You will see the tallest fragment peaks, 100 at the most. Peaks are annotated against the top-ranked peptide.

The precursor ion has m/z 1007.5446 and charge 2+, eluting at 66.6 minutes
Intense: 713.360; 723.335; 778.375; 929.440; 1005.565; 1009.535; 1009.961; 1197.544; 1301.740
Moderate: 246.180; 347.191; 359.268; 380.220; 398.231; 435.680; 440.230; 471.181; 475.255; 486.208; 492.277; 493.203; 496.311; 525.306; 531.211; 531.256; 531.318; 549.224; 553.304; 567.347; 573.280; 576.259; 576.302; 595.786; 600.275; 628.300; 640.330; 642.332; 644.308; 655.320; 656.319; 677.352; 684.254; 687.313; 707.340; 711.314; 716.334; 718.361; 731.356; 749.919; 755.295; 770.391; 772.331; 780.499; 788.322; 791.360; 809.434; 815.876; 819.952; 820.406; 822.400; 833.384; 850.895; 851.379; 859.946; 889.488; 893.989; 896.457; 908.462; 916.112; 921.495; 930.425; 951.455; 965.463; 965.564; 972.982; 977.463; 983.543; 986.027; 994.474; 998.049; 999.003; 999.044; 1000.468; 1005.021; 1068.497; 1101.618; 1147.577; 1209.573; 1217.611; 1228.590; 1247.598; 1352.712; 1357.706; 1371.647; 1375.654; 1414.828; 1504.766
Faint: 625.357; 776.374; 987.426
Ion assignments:
246.180  y2 +VK
359.268  y3 +L
531.318  y5 +DG
1101.618  y10
1301.740  y12 +TV
1414.828  y13 +I
819.952  y15++ +SH
600.275  b5
713.360  b6 +I
642.332  b11++
999.044  precursor-NH3++
Rank 1: LDFSHITVELQTVDGLVK
How sure: fairly high, 90%
Elemental formula: C91H148N22O29
Precursor error: -1.8 ppm
Bond coverage: 8 of 17
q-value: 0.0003
Neutral mass: 2013.075 Da
Order not fixed by the main ion series: L1-F3, S4-H5, T7-V8, E9-Q11, T12-V13, D14-G15, V17-K18

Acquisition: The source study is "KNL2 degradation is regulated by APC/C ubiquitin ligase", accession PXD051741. The sample is from Arabidopsis thaliana. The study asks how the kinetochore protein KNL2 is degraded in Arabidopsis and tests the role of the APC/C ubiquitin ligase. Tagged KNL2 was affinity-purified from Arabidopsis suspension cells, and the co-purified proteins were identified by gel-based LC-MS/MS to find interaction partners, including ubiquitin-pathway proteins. Sample conditions: extract: IgG bead affinity purification, in-gel tryptic digest. Protease used: trypsin. Source instrument: maXis.